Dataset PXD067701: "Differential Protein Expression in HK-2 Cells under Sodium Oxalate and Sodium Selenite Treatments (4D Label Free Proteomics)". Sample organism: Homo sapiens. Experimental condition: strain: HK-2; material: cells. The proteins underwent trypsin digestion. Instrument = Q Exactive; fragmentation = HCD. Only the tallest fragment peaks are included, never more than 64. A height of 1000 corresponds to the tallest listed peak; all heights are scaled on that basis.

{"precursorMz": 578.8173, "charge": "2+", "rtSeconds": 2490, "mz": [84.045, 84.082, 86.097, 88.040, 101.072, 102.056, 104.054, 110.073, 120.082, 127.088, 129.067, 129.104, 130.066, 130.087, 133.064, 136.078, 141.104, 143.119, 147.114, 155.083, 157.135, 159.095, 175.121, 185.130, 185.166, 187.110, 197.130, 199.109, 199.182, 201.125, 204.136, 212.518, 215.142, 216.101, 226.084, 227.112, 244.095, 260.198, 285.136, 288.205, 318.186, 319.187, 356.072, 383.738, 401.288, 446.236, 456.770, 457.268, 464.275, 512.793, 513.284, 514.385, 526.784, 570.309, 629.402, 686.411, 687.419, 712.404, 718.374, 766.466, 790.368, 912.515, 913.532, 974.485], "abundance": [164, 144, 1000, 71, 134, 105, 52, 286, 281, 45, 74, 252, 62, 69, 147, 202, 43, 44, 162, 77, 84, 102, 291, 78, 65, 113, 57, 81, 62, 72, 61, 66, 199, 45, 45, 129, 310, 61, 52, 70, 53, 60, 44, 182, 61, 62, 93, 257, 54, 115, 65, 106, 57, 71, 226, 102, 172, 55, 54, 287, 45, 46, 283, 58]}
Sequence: DQFHDILIR (almost certain, 99%)
Formula: C52H81N15O15; Calculated monoisotopic mass: 1155.6037 Da; Explained intensity: 52%; Bonds covered: 6 of 8; Protein: Programmed cell death protein 6 (PDCD6, O75340); Location: 128-136; Specificity: one end was not made by the enzyme
Peak labels: {"84.045": "immonium Q-NH3", "86.097": "immonium L/I", "88.040": "a1", "101.072": "immonium Q", "110.073": "immonium H", "120.082": "immonium F", "175.121": "y1", "216.101": "a2", "226.084": "b2-H2O", "244.095": "b2", "285.136": "int FH", "288.205": "y2", "383.738": "y6^2+", "401.288": "y3", "457.268": "y7^2+", "512.793": "y8-NH3^2+", "570.309": "parent-NH3^2+", "629.402": "y5", "766.466": "y6", "913.532": "y7"}